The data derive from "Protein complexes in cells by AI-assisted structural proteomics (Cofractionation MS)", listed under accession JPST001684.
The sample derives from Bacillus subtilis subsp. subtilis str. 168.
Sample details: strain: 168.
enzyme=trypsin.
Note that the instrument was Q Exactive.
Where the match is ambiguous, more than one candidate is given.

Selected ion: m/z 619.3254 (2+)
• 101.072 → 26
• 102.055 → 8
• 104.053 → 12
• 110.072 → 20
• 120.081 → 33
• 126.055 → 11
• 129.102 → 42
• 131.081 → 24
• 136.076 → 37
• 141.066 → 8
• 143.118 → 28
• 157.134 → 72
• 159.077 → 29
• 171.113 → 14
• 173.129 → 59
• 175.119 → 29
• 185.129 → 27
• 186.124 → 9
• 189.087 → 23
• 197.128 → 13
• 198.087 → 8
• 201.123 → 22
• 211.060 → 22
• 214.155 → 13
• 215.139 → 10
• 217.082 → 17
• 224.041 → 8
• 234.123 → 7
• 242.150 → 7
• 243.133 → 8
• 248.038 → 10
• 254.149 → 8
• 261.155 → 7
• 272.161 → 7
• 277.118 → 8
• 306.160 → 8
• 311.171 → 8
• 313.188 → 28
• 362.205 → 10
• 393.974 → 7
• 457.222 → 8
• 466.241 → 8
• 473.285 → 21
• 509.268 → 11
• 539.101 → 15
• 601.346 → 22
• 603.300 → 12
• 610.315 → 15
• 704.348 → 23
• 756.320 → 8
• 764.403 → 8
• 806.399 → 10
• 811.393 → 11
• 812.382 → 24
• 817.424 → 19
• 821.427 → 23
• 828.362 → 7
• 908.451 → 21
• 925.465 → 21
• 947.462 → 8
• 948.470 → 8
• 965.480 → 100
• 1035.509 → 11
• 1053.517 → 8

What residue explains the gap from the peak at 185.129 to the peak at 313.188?
Measured gap 128.059 versus residue mass 128.059: a match to glutamine (Q).

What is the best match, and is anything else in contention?
AIQISN(deam)TFTNK (confidence 0.98)

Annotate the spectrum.
101.072 -> imm Q | 120.081 -> imm F | 129.102 -> y1-H2O | 157.134 -> a2 | 185.129 -> b2 | 261.155 -> y2 | 313.188 -> b3 | 362.205 -> y3 | 509.268 -> y4 | 610.315 -> y5 | 812.382 -> y7 | 908.451 -> y8-NH3 | 925.465 -> y8 | 1035.509 -> y9-H2O | 1053.517 -> y9

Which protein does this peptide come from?
2,3-bisphosphoglycerate-independent phosphoglycerate mutase (gpmI, P39773), residues 265 to 275.

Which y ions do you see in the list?
y2, y3, y4, y5, y7, y8 and y9.